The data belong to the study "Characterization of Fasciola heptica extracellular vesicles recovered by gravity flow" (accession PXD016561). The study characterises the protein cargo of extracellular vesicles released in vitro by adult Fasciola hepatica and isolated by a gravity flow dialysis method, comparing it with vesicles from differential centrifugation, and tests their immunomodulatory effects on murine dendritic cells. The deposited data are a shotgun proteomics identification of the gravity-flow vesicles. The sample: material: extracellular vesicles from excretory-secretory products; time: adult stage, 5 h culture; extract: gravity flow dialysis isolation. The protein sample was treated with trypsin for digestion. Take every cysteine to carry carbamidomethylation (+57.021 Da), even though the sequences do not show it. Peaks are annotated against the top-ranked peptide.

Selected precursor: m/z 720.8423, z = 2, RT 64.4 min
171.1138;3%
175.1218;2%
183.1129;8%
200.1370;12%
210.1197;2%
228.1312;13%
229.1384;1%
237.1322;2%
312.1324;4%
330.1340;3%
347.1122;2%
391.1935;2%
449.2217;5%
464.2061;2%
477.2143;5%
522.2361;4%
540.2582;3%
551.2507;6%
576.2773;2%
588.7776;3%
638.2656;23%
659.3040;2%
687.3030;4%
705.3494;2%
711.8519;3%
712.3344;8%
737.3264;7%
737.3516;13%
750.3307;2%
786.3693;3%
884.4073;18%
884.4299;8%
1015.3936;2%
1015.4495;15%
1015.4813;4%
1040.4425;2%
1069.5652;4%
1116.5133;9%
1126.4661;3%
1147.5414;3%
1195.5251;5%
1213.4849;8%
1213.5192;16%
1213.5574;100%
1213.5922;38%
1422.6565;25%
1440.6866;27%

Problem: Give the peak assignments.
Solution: 175.1218 y1, 200.1370 a2, 210.1197 b2-H2O, 228.1312 b2, 464.2061 y4, 477.2143 int(PTMF), 540.2582 b5-NH3, 551.2507 y5, 638.2656 y6, 711.8519 parent-H2O²⁺, 712.3344 parent-NH3²⁺, 737.3516 y7, 884.4073 y8, 1015.4495 y9, 1116.5133 y10, 1195.5251 y11-H2O, 1213.5574 y11, 1440.6866 parent

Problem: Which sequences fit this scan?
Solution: QVPTMFVSSSSDR [99%]

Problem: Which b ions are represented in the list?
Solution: b2.

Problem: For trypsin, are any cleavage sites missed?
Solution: Missed sites: 0.